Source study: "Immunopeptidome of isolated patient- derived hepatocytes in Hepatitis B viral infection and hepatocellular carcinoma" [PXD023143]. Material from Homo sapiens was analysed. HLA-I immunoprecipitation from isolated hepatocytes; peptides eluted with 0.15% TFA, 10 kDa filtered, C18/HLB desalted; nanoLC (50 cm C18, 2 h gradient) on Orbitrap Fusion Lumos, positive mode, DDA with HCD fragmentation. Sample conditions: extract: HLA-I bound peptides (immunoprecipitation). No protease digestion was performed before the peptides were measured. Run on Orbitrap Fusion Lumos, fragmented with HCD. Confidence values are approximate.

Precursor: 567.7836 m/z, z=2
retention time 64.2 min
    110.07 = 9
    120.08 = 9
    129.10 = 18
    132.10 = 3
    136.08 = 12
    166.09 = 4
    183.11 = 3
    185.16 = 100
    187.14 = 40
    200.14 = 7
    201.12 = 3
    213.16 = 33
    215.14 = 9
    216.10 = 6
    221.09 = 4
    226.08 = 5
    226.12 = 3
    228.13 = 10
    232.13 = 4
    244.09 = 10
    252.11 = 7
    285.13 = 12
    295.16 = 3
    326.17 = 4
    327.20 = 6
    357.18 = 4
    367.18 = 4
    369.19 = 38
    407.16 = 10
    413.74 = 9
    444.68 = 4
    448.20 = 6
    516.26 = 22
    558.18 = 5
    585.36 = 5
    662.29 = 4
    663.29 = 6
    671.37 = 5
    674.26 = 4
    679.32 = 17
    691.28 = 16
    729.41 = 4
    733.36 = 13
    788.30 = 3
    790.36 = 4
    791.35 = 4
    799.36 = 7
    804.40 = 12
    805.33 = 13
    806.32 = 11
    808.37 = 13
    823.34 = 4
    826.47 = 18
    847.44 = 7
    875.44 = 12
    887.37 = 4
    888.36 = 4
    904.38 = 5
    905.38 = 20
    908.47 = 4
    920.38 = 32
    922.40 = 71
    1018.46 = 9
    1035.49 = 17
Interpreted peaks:
- 185.16: a2
- 922.40: y7
- 369.19: y3
- 213.16: b2
- 516.26: y4
- 905.38: y7-17
- 1035.49: y8
- 679.32: y5
- 808.37: y6
- 136.08: Imm-Y
- 285.13: internal FH
- 244.09: internal NE
- 228.13: internal LN
- 407.16: internal NEY
- 110.07: Imm-H
- 1018.46: y8-17
- 120.08: Imm-F
- 200.14: internal LN-28
- 252.11: internal HN
- 216.10: internal NE-28
- 327.20: b3
- 448.20: internal YFH
- 226.08: internal NE-18
- 790.36: y6-18
- 232.13: y2
- 357.18: internal LNE
- 662.29: y5-17
Proposed peptide: VLNEYFHNV
Reliability: almost certain
PTMs: none
Elemental formula: C53H75N13O15
Theoretical neutral mass: 1133.5506 Da
Error: +1.8 ppm
Share of listed intensity explained: 60%
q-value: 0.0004
Source protein: AP-2 complex subunit sigma (AP2S1, P53680)
Location: 90-98
Order taken from the database: N8-V9